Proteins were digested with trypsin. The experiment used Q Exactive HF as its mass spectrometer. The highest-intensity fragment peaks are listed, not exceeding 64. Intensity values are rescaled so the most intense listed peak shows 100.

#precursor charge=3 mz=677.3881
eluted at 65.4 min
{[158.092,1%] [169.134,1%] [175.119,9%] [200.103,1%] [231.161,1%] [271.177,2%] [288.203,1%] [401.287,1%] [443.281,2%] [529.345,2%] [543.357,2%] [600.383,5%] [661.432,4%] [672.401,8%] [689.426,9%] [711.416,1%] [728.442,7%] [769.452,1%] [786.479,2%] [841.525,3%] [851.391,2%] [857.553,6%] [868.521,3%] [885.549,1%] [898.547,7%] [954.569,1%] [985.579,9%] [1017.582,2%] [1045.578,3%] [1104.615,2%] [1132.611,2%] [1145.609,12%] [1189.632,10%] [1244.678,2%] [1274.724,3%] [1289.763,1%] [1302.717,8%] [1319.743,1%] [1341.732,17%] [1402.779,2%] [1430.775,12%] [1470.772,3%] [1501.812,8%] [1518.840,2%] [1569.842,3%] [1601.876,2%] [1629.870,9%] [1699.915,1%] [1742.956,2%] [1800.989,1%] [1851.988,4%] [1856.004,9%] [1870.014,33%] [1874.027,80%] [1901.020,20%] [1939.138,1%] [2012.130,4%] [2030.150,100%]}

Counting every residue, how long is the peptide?
15 residues in total.

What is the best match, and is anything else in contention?
[TMTpro]-RVEPVC[Carbamidomethyl]SGLQAQILR
Certainty: secure, 99%

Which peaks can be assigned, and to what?
175.12 is y1, 288.20 is y2, 401.29 is y3, 529.35 is y4, 600.38 is y5, 728.44 is y6, 841.53 is y7, 898.55 is y8, 985.58 is y9, 1145.61 is y10, 1244.68 is y11, 1341.73 is y12, 1470.77 is y13, 1569.84 is y14, 231.16 is b1^2, 689.43 is b3, 786.48 is b4, 885.55 is b5, 443.28 is b5^2, 1045.58 is b6, 1132.61 is b7, 1189.63 is b8, 1302.72 is b9, 1430.78 is b10, 1501.81 is b11, 1629.87 is b12, 1742.96 is b13, 158.09 is y1-NH3, 271.18 is y2-NH3, 711.42 is y6-NH3, 543.36 is b2-NH3, 672.40 is b3-NH3, 769.45 is b4-NH3, 868.52 is b5-NH3, 661.43 is a3, 857.55 is a5, 1017.58 is a6, 1104.62 is a7, 1274.72 is a9, 1402.78 is a10, 1601.88 is a12, 2030.15 is prec